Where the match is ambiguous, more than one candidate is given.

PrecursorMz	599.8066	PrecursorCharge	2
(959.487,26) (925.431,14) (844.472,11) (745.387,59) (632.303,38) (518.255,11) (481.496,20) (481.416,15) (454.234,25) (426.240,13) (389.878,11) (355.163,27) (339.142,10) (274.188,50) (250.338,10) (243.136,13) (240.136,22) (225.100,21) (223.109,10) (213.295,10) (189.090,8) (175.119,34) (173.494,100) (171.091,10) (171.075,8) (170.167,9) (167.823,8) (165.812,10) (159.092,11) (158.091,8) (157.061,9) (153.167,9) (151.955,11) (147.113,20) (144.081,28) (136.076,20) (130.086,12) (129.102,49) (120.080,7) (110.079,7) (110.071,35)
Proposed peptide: (-17.03)-QKDVLNEDVR
Reliability: 99%
Monoisotopic mass: 1197.5990 Da
Intensity explained: 41%
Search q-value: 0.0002
From protein: Rho-associated protein kinase 2 (ROCK2, O75116)
Position in protein: 781-790
Protein's organism: Homo sapiens
Measured neutral mass: 1197.599 Da
Ions assigned:
m/z 158.091: y1-NH3
m/z 175.119: y1
m/z 223.109: b2-NH3
m/z 240.136: b2
m/z 274.188: y2
m/z 355.163: b3
m/z 426.240: a4
m/z 454.234: b4
m/z 518.255: y4
m/z 632.303: y5
m/z 745.387: y6
m/z 925.431: b8
m/z 959.487: y8

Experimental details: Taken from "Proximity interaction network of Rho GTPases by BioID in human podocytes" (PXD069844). Derived from Homo sapiens. Conditions of this sample: material: immortalized podocytes, streptavidin pulldown; treatment: BioID bait Rac1; genotype: wild type. The digesting enzyme was trypsin. Data were collected on Orbitrap Fusion.